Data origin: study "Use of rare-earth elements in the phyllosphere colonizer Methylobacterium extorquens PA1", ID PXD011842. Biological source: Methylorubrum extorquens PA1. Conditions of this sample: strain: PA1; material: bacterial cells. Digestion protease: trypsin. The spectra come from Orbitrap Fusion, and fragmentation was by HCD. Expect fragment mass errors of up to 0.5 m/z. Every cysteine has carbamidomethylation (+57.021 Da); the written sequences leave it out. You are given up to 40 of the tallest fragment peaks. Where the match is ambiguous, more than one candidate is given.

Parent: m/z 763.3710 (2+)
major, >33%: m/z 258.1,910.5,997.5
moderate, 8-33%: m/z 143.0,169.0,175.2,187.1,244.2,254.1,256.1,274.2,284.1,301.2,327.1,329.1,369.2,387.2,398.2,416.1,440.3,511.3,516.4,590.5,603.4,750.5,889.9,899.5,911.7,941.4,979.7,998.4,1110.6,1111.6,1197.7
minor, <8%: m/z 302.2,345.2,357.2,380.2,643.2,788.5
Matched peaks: 143.0 = b(2); 175.2 = y(1); 256.1 = y(2)-H2O; 258.1 = b(3); 274.2 = y(2); 301.2 = a(4); 329.1 = b(4); 369.2 = y(3)-H2O; 387.2 = y(3); 398.2 = b(5)-H2O; 416.1 = b(5); 511.3 = b(6)-H2O; 516.4 = y(4); 590.5 = y(10)-H2O++; 603.4 = y(5); 750.5 = y(6); 910.5 = y(7); 911.7 = y(7) isotope; 997.5 = y(8); 998.4 = y(8) isotope; 1110.6 = y(9); 1111.6 = y(9) isotope; 1197.7 = y(10)
Possible sequences:
* AADASLSCFSEIVR (99%)
Cleavages seen: 12 of 13; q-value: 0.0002; Observed mass: 1524.727 Da